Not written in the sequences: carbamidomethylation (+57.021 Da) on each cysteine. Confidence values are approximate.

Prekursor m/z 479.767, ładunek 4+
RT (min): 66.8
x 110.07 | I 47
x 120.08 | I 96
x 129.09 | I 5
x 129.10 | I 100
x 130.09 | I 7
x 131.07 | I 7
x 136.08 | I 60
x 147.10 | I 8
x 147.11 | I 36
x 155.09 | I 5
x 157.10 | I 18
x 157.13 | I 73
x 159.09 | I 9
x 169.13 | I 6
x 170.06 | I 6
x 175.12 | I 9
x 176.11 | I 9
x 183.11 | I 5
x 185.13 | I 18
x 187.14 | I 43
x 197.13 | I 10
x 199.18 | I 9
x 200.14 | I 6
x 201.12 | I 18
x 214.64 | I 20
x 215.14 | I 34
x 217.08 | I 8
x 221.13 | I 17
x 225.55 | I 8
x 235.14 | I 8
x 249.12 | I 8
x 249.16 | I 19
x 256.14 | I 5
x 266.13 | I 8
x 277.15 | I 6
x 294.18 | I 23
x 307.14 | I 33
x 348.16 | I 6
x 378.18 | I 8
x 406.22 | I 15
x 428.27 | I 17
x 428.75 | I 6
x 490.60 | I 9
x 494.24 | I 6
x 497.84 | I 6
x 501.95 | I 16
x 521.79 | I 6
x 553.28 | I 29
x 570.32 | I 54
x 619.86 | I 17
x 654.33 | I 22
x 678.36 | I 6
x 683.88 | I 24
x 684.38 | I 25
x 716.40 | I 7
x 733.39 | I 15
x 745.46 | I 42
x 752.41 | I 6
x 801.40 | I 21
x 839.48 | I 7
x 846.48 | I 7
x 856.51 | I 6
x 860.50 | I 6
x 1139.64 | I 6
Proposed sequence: AIEVHQVPWTIVDRPR [0.99]
Molecular formula: C87H138N26O23
Share of listed intensity explained: 31%
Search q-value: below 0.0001
Organism: Solanum lycopersicum
Neutral mass: 1915.039 Da
Order not fixed by the main ion series: A1-I2, E3-V4, T10-D13, R14-P15
Annotated peaks:
x 110.07 | I 47 | ann H immonium
x 120.08 | I 96 | ann unknown
x 129.09 | I 5 | ann unknown
x 129.10 | I 100 | ann unknown
x 130.09 | I 7 | ann unknown
x 131.07 | I 7 | ann unknown
x 136.08 | I 60 | ann unknown
x 147.10 | I 8 | ann unknown
x 147.11 | I 36 | ann unknown
x 155.09 | I 5 | ann unknown
x 157.10 | I 18 | ann unknown
x 157.13 | I 73 | ann a2
x 159.09 | I 9 | ann W immonium
x 169.13 | I 6 | ann unknown
x 170.06 | I 6 | ann unknown
x 175.12 | I 9 | ann y1
x 176.11 | I 9 | ann unknown
x 183.11 | I 5 | ann unknown
x 185.13 | I 18 | ann b2
x 187.14 | I 43 | ann unknown
x 197.13 | I 10 | ann unknown
x 199.18 | I 9 | ann unknown
x 200.14 | I 6 | ann unknown
x 201.12 | I 18 | ann unknown
x 214.64 | I 20 | ann y3 2+
x 215.14 | I 34 | ann unknown
x 217.08 | I 8 | ann unknown
x 221.13 | I 17 | ann unknown
x 225.55 | I 8 | ann unknown
x 235.14 | I 8 | ann unknown
x 249.12 | I 8 | ann unknown
x 249.16 | I 19 | ann unknown
x 256.14 | I 5 | ann unknown
x 266.13 | I 8 | ann unknown
x 277.15 | I 6 | ann unknown
x 294.18 | I 23 | ann unknown
x 307.14 | I 33 | ann unknown
x 348.16 | I 6 | ann unknown
x 378.18 | I 8 | ann unknown
x 406.22 | I 15 | ann unknown
x 428.27 | I 17 | ann y3
x 428.75 | I 6 | ann y7 2+
x 490.60 | I 9 | ann unknown
x 494.24 | I 6 | ann internal EVHQ
x 497.84 | I 6 | ann unknown
x 501.95 | I 16 | ann y12 3+
x 521.79 | I 6 | ann y8 2+
x 553.28 | I 29 | ann unknown
x 570.32 | I 54 | ann y9 2+
x 619.86 | I 17 | ann y10 2+
x 654.33 | I 22 | ann unknown
x 678.36 | I 6 | ann b6
x 683.88 | I 24 | ann y11 2+
x 684.38 | I 25 | ann y11 2+ isotope
x 716.40 | I 7 | ann unknown
x 733.39 | I 15 | ann unknown
x 745.46 | I 42 | ann unknown
x 752.41 | I 6 | ann y12 2+
x 801.40 | I 21 | ann unknown
x 839.48 | I 7 | ann y7-NH3
x 846.48 | I 7 | ann unknown
x 856.51 | I 6 | ann y7
x 860.50 | I 6 | ann unknown
x 1139.64 | I 6 | ann y9
Probably co-isolated: GVFTFVCK (2+), giving 147.11: y1 | 157.10: b2 | 307.14: y2 | 406.22: y3 | 553.28: y4 | 654.33: y5 | 801.40: y6

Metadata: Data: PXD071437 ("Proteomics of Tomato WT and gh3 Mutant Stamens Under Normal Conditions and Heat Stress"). Sample origin: Solanum lycopersicum. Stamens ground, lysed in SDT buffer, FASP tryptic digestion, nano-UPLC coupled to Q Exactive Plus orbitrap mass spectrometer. Recorded for this sample: strain: Micro-Tom; material: stamens from 10 mm floral buds. Proteolysis: trypsin.